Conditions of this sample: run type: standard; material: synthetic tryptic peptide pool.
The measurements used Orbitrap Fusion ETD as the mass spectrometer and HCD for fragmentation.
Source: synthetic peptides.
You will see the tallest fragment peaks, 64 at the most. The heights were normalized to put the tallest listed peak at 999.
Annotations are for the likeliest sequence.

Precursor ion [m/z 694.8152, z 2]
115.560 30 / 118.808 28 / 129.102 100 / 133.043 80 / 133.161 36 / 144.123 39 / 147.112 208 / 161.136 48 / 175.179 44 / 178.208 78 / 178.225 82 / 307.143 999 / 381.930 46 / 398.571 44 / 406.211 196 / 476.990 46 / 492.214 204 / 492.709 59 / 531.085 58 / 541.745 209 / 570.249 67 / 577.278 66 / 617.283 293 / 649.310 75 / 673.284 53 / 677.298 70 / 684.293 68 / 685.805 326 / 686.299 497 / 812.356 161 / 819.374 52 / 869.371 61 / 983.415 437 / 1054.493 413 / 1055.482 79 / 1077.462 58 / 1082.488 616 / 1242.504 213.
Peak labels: 147.112: y1; 307.143: y2; 406.211: y3; 577.278: y5; 819.374: y7; 1077.462: y9; 617.283: y10²⁺; 570.249: b4; 684.293: b5; 812.356: b6; 869.371: b7; 983.415: b8; 492.214: b8²⁺; 1082.488: b9; 541.745: b9²⁺; 1242.504: b10; 129.102: y1-H2O; 1054.493: a9; 685.805: precursor-H2O²⁺; 686.299: precursor-NH3²⁺; 133.043: immonium C(cam); 492.709: b8²⁺ iso1; 1055.482: a9 iso1
Peptide call: [Delta:H(2)C(2)]-EREENQGNVC[Carbamidomethyl]K, likely, 75%; none of these, long shot, 25%
Precursor neutral mass: 1387.616 Da